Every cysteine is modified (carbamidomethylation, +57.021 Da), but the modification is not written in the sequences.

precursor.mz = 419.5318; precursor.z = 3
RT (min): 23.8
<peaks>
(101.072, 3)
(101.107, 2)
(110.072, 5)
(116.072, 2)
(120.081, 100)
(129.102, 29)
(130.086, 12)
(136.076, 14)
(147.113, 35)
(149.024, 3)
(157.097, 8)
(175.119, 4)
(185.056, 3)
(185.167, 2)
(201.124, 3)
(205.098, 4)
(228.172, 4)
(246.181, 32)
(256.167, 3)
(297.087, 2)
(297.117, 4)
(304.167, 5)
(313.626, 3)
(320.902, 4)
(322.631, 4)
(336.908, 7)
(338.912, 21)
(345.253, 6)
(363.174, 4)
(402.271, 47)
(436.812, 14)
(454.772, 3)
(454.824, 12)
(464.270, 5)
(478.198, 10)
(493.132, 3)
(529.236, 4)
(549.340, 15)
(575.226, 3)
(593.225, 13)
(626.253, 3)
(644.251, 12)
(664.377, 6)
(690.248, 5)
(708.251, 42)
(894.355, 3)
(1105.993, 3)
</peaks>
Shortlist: {"KSM[Oxidation]DDDFGVVK": "firm"}
PTMs: oxidation on M3
Share of listed intensity explained: 73%
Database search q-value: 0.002
From protein: Segment polarity protein dishevelled homolog DVL-3 (DVL3, Q92997)
Measured neutral mass: 1255.574 Da
Specificity: one end was not made by the enzyme
Stretches of unproven order: K1-M3
Explained peaks:
* 147.113 = y1+
* 246.181 = y2+
* 345.253 = y3+
* 402.271 = y4+
* 549.340 = y5+
* 363.174 = b3+
* 478.198 = b4+
* 593.225 = b5+
* 297.117 = b5++
* 708.251 = b6+
* 129.102 = y1-H2O+
* 130.086 = y1-NH3+
* 228.172 = y2-H2O+
* 644.251 = b6-CH4SO+
* 690.248 = b6-H2O+
* 101.107 = a1+
* 157.097 = int. GV
* 205.098 = int. FG
* 256.167 = int. GVV
* 304.167 = int. FGV
* 120.081 = F immonium

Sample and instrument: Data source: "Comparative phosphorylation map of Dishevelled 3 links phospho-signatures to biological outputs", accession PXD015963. organism=Homo sapiens. Sample details: strain: HEK293T; material: cells, anti-FLAG immunoprecipitate (DVL3 gel band); genotype: FLAG-DVL3 overexpression; treatment: control (empty vector pcDNA3); extract: TiO2 phosphopeptide enrichment. Proteins were digested with trypsin. Mass spectrometer LTQ Orbitrap Elite, fragmentation HCD.